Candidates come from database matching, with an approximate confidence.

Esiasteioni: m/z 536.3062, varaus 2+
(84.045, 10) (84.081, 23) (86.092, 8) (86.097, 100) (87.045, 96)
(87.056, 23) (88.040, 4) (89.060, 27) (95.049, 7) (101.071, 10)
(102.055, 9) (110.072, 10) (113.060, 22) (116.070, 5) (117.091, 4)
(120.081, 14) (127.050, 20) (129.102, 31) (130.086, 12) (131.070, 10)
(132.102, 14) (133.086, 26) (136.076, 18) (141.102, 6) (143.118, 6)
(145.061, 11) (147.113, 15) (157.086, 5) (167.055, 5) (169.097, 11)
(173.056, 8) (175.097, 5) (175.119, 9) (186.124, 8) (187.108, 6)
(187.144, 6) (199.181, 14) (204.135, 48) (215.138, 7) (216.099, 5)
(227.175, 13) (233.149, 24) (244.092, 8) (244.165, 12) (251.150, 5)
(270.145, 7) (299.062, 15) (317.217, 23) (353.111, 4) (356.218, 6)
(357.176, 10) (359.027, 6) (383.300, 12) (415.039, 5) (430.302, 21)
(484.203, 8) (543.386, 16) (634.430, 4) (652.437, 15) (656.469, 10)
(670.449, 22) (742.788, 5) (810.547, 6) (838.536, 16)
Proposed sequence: GDNELILIGK (99%)
Chemical formula: C47H82N12O16
Monoisotopic mass: 1070.5972 Da
Mass error: +0.6 ppm
Explained intensity: 41%
Observed mass: 1070.598 Da
Residues the ladder does not order: G1-D2, N3-E4
Fragment assignments:
(84.045, 10) [E-H2O immonium] (84.081, 23) [K-NH3 immonium] (86.092, 8) [?] (86.097, 100) [L/I immonium] (87.045, 96) [?]
(87.056, 23) [N immonium] (88.040, 4) [D immonium] (89.060, 27) [?] (95.049, 7) [?] (101.071, 10) [?]
(102.055, 9) [E immonium] (110.072, 10) [?] (113.060, 22) [?] (116.070, 5) [?] (117.091, 4) [?]
(120.081, 14) [?] (127.050, 20) [?] (129.102, 31) [y1-H2O] (130.086, 12) [y1-NH3] (131.070, 10) [?]
(132.102, 14) [?] (133.086, 26) [?] (136.076, 18) [?] (141.102, 6) [?] (143.118, 6) [?]
(145.061, 11) [a2] (147.113, 15) [y1] (157.086, 5) [?] (167.055, 5) [?] (169.097, 11) [?]
(173.056, 8) [b2] (175.097, 5) [?] (175.119, 9) [?] (186.124, 8) [y2-H2O] (187.108, 6) [y2-NH3]
(187.144, 6) [?] (199.181, 14) [?] (204.135, 48) [y2] (215.138, 7) [?] (216.099, 5) [?]
(227.175, 13) [?] (233.149, 24) [?] (244.092, 8) [?] (244.165, 12) [?] (251.150, 5) [?]
(270.145, 7) [?] (299.062, 15) [?] (317.217, 23) [y3] (353.111, 4) [?] (356.218, 6) [int. ELI]
(357.176, 10) [int. NEL] (359.027, 6) [?] (383.300, 12) [?] (415.039, 5) [?] (430.302, 21) [y4]
(484.203, 8) [?] (543.386, 16) [y5] (634.430, 4) [?] (652.437, 15) [?] (656.469, 10) [y6]
(670.449, 22) [?] (742.788, 5) [?] (810.547, 6) [?] (838.536, 16) [?]

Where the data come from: The protein sample was treated with trypsin for digestion. Fragmentation by HCD; spectra measured on Q Exactive.